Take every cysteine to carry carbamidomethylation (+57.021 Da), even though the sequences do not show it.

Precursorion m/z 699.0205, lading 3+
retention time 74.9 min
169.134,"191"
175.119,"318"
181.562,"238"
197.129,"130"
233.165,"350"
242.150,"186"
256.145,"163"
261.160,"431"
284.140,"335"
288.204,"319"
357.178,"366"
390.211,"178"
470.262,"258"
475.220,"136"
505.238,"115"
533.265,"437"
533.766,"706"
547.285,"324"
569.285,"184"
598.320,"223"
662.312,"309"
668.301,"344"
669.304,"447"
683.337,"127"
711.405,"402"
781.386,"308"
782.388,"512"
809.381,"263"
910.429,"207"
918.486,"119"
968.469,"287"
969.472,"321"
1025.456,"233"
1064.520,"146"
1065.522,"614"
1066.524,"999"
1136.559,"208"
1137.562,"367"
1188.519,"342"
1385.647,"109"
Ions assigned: 175.119: y1, 242.150: b2, 288.204: y2, 357.178: b3, 470.262: b4, 475.220: int. PVYD, 547.285: y5, 598.320: b5, 662.312: y6, 711.405: b6, 809.381: y7, 910.429: y8, 1025.456: y9, 1188.519: y10
Interpretation: AK[Acetyl]DIQIPVYDTFDGSDLR
ID confidence: near certain
Modified residues: acetylation on K2; Precursor error: +6.1 ppm; Share of listed intensity explained: 32%; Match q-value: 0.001; Protein match: Fatty acid synthase subunit beta (FAS1, P07149); Organism: Saccharomyces cerevisiae; Observed mass: 2094.040 Da; Termini: one end was not made by the enzyme; Stretches of unproven order: A1-K2, P7-V8, G14-D16

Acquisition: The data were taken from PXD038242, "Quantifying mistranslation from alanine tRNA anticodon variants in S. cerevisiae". Sample species: Saccharomyces cerevisiae. Experimental condition: material: cells; medium: medium lacking leucine and uracil. Digestion was done with trypsin. Spectra were acquired by HCD fragmentation; the instrument was Orbitrap Eclipse.